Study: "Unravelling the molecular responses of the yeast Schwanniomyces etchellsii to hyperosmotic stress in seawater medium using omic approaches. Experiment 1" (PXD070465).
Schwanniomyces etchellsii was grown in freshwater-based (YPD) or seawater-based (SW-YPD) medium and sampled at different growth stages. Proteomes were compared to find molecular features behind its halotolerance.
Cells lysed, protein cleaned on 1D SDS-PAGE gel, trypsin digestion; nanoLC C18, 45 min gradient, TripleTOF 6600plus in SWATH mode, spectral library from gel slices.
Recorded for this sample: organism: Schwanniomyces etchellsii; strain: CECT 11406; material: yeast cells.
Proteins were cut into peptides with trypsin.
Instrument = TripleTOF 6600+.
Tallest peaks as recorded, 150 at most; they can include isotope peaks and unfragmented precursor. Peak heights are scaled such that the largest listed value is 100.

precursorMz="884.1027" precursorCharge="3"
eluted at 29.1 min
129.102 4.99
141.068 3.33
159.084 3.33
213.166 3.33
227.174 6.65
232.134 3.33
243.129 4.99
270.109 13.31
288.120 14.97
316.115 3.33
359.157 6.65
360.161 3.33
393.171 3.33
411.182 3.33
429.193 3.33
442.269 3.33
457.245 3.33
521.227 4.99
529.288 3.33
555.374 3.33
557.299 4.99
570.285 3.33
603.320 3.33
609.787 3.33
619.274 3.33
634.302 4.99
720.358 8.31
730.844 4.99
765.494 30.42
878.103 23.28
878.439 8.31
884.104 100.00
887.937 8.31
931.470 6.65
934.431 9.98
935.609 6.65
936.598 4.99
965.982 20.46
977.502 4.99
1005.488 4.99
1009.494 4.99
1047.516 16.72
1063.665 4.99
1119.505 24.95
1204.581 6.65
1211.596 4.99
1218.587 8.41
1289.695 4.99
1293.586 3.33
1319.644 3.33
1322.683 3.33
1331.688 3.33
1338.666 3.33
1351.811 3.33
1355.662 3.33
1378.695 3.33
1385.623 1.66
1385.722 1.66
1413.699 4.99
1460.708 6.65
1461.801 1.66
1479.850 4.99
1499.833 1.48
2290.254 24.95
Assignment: ELADKYGVTVNEIVNAYHIC[Carbamidomethyl]EGR (almost certain, 99%)
Elemental formula: C115H180N32O38S; Calculated mass: 2649.2857 Da; Precursor mass error: +0.2 ppm; Order not shown by the fragments: E1-L2, A3-D4, G7-V8, V10-N11, N15-A16, Y17-H18, I19-R23
Peak assignments:
634.302 y5
934.431 y7 +YH
1119.505 y9 +NA
1218.587 y10 +V
609.787 y10²⁺
1460.708 y12 +EI
730.844 y12²⁺
887.937 y15²⁺ +TVN
965.982 y17²⁺ +GV
1047.516 y18²⁺ +Y
1204.581 y21²⁺ +ADK
243.129 b2 +EL
429.193 b4 +AD
557.299 b5 +K
720.358 b6 +Y
977.502 b9 +GVT
1319.644 b12 +VNE
411.182 b4-H2O
931.470 b17-H2O²⁺
878.103 precursor-H2O³⁺
884.104 precursor³⁺
878.439 precursor-H2O³⁺ M+1
Likely co-fragmented peptide: ASEAPSGGLVYHESTVGAGLPIIGPLR, 3+, precursor 883.47. Ions: b3 288.120, b4 359.157, y9 935.609, y11 1063.665